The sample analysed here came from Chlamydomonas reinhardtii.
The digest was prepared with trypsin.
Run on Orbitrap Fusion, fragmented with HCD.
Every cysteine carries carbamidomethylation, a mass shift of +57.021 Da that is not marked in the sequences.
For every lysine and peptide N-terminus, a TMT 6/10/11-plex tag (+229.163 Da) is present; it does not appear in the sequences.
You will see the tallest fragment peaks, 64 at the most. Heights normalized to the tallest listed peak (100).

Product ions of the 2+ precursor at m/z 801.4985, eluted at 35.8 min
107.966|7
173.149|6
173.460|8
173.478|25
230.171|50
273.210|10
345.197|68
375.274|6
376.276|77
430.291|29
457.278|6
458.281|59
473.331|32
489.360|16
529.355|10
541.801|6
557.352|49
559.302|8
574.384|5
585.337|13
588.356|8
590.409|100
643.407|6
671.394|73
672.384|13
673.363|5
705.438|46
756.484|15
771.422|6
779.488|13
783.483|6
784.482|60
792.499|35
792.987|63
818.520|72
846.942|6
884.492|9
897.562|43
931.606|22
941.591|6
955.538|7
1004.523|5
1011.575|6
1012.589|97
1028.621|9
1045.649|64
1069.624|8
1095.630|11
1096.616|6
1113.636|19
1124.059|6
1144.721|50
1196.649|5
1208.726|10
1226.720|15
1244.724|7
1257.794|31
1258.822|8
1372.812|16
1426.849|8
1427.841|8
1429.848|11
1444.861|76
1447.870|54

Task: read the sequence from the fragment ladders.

From precursor m/z 801.4985 and charge 2+, the neutral mass comes to 1600.982 Da.

y ladder as read from the C-terminus, with water plus a proton (19.018) as the base:
y1 376.276: +357.258 = K(+229.16)
y2 489.360: +113.084 = L/I
y3 590.409: +101.049 = T
y4 705.438: +115.029 = D
y5 818.520: +113.082 = L/I
y6 931.606: +113.086 = L/I
y7 1045.649: +114.043 = N
y8 1144.721: +99.072 = V
y9 1257.794: +113.073 = L/I
Last y ion to MH+: 344.20 = D with the terminal +229.16

The b ladder begins at 1.007 (a proton) and is read from the N-terminus:
b1 345.197: +344.190 = D with the terminal +229.16
b2 458.281: +113.084 = L/I
b3 557.352: +99.071 = V
b4 671.394: +114.042 = N
b5 784.482: +113.088 = L/I
b6 897.562: +113.080 = L/I
b7 1012.589: +115.027 = D
b8 1113.636: +101.047 = T
b9 1226.720: +113.084 = L/I
Subtract the last b ion from the whole peptide (MH+, less water): 357.26 = K(+229.16)

The matched peptide is DIVNILDTIK, calculated mass 1600.981 Da. Telling L from I takes more than these masses.

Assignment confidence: very high, 99%
Fragment assignments:
- intact tag, 230.171
- b1, 345.197
- y1, 376.276
- a2, 430.291
- b2, 458.281
- y2, 489.360
- a3, 529.355
- b3, 557.352
- y3, 590.409
- b4, 671.394
- y4, 705.438
- a5, 756.484
- b5, 784.482
- precursor-H2O 2+, 792.499
- precursor-NH3 2+, 792.987
- y5, 818.520
- b6, 897.562
- y6, 931.606
- b7, 1012.589
- y7-NH3, 1028.621
- y7, 1045.649
- b8-H2O, 1095.630
- b8-NH3, 1096.616
- b8, 1113.636
- y8, 1144.721
- b9, 1226.720
- y9, 1257.794